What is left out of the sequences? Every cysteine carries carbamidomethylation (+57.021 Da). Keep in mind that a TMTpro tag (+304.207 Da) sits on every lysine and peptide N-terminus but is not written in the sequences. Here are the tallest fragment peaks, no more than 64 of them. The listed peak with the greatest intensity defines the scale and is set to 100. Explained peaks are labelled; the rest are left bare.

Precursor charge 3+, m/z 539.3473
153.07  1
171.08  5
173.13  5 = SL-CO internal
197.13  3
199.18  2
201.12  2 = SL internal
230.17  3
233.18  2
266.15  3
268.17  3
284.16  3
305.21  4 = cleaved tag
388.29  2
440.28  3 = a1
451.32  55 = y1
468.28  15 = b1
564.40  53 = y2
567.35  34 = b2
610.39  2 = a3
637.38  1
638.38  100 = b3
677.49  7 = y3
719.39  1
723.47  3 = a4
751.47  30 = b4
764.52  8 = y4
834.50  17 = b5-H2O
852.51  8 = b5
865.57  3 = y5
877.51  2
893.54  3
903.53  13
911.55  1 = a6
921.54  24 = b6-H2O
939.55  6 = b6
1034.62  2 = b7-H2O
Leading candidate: YVALTSLLK (confidence 99%)
Modifications: only the fixed ones; Formula: C64[13C]14H132N12[15N]4O19; Mass error: -0.3 ppm; Matched intensity: 89%; Bonds covered: 8 of 8; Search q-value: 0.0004

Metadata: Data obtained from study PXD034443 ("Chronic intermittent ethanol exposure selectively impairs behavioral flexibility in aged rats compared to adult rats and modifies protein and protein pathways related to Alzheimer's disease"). Organism(s): Rattus norvegicus. The sample: material: hippocampus; time: aged (70 weeks old at start); tmt mix: ethanol gavage and water gavage rats; fraction: 2. Proteins were cut into peptides with trypsin. Recorded on Q Exactive HF.